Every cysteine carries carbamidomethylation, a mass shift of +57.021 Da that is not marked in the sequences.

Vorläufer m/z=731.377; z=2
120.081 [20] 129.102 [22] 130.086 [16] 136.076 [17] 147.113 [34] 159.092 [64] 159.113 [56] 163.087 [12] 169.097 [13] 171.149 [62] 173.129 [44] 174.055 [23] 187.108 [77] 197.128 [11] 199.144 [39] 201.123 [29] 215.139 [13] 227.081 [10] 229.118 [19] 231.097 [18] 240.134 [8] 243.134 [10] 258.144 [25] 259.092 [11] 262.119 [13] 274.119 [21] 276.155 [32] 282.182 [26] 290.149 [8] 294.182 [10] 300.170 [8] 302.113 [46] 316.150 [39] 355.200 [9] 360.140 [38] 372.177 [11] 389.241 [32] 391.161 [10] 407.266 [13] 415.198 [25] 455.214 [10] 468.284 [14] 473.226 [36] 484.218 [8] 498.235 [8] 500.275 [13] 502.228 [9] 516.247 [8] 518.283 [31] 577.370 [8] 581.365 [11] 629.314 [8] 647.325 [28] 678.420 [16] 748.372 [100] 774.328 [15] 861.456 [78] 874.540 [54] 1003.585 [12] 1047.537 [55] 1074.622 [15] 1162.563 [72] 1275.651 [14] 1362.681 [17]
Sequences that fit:
1) VSIDWLTEEIEK, high
Modified residues: none
Molecular formula: C66H104N14O23
Monoisotopic mass: 1460.7399 Da
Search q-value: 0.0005
Species: Spodoptera frugiperda
Precursor neutral mass: 1460.739 Da
Order not fixed by the main ion series: none
Peaks accounted for: {"129.102": "y1-H2O", "130.086": "y1-NH3", "147.113": "y1", "159.092": "W immonium", "159.113": "a2", "169.097": "b2-H2O", "173.129": "int SI-CO", "187.108": "b2", "197.128": "int LT-H2O", "201.123": "int SI", "215.139": "int LT", "229.118": "int ID", "231.097": "int TE", "243.134": "int EI", "258.144": "y2-H2O", "259.092": "int EE", "274.119": "int DW-CO", "276.155": "y2", "282.182": "b3-H2O", "300.170": "int WL", "302.113": "int DW", "316.150": "int SID", "360.140": "int TEE", "372.177": "int EEI", "389.241": "y3", "415.198": "int IDW", "473.226": "int LTEE", "500.275": "y4-H2O", "502.228": "int SIDW", "516.247": "int DWLT", "518.283": "y4", "629.314": "y5-H2O", "647.325": "y5", "748.372": "y6", "861.456": "y7", "1047.537": "y8", "1162.563": "y9", "1275.651": "y10", "1362.681": "y11"}

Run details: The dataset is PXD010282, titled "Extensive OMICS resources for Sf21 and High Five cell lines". The study's record names Spodoptera frugiperda and Trichoplusia ni. The sample: strain: Sf21; material: cells; extract: tryptic peptides, high pH reversed-phase prefractionated; method: MaxQuant Andromeda peak list, HCD FTMS. Proteins were digested with trypsin. Fragments with a clear isotope pattern were recalculated as singly charged ions.